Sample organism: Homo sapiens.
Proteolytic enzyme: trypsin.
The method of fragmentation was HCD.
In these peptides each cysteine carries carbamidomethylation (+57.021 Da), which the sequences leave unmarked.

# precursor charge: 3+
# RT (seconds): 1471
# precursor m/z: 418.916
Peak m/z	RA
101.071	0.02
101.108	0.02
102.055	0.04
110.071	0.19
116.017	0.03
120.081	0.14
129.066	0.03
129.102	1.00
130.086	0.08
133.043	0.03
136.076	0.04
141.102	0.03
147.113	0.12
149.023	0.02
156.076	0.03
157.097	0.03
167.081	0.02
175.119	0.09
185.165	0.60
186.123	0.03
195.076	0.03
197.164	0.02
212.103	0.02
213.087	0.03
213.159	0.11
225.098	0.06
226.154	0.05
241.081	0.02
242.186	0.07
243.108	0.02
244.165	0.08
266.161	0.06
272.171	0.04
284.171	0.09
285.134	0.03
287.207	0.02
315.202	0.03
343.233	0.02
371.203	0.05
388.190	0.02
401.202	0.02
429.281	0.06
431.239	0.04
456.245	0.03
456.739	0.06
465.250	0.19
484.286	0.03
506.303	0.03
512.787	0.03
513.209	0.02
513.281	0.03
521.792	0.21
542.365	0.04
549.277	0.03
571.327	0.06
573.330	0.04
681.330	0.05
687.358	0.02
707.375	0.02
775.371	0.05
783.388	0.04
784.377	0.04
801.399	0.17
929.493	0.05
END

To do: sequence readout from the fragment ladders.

For precursor m/z 418.916 and charge 3+: neutral mass 1253.726 Da.

From the C-terminus, the y series, with water plus one proton (19.018) as its origin:
y1 147.113: +128.095 = K
y2 284.171: +137.058 = H
y3 431.239: +147.068 = F
y5 687.358: +256.119 = perhaps Q + Q
y6 801.399: +114.041 = N
y7 929.493: +128.094 = K
Taking the last y ion from MH+ leaves 325.24 = residues left unassigned

What the steps support is [325.24]KN[256.119]FHK; they leave the rest open.

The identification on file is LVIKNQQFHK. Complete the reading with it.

LVI weighs 325.237, for the gap of 325.24.
QQ weighs 256.117, for the gap of 256.119.
The whole peptide comes to 1253.724 Da, against 1253.726 measured.

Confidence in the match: 0.99
Marked peaks: immonium Q (101.071), immonium K (101.108), immonium H (110.071), immonium F (120.081), y1-H2O (129.102), y1-NH3 (130.086), y1 (147.113), a2 (185.165), b2 (213.159), internal IK (242.186), internal NQ (243.108), y2-H2O (266.161), y2 (284.171), internal FH (285.134), internal KNQ (371.203), y6 2+ (401.202), y3 (431.239), y7-NH3 2+ (456.739), y7 2+ (465.250), internal IKNQ (484.286), y8-NH3 2+ (513.281), y8 2+ (521.792), y9 2+ (571.327), y5 (687.358), y6-NH3 (784.377), y6 (801.399), y7 (929.493)